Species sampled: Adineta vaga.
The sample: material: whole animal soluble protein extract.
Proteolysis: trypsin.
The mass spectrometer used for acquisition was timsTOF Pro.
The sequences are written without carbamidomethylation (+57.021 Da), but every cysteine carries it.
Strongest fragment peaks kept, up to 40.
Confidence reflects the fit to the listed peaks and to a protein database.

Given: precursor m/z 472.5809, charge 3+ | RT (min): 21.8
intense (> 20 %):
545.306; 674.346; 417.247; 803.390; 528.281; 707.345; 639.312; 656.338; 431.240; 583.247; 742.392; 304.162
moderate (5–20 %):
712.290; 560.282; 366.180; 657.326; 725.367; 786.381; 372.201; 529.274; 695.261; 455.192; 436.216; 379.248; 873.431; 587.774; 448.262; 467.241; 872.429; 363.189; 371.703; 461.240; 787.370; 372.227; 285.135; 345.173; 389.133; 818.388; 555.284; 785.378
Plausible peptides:
- KLHSFEEQLER	0.99
Molecular formula: C62H98N18O20 | Theoretical neutral mass: 1414.7205 Da | Precursor mass error: +0.3 ppm | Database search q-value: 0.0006 | Order not shown by the fragments: K1-L2, S4-F5, E10-R11
Peak identities:
m/z 304.16: y2
m/z 363.19: b6-NH3 2+
m/z 371.70: b6 2+
m/z 379.25: b3
m/z 417.25: y3
m/z 436.22: b7 2+
m/z 448.26: b4-H2O
m/z 528.28: y4-NH3
m/z 545.31: y4
m/z 587.77: y9 2+
m/z 656.34: y5-H2O
m/z 657.33: y5-NH3
m/z 674.35: y5
m/z 725.37: b6-NH3
m/z 742.39: b6
m/z 785.38: y6-H2O
m/z 803.39: y6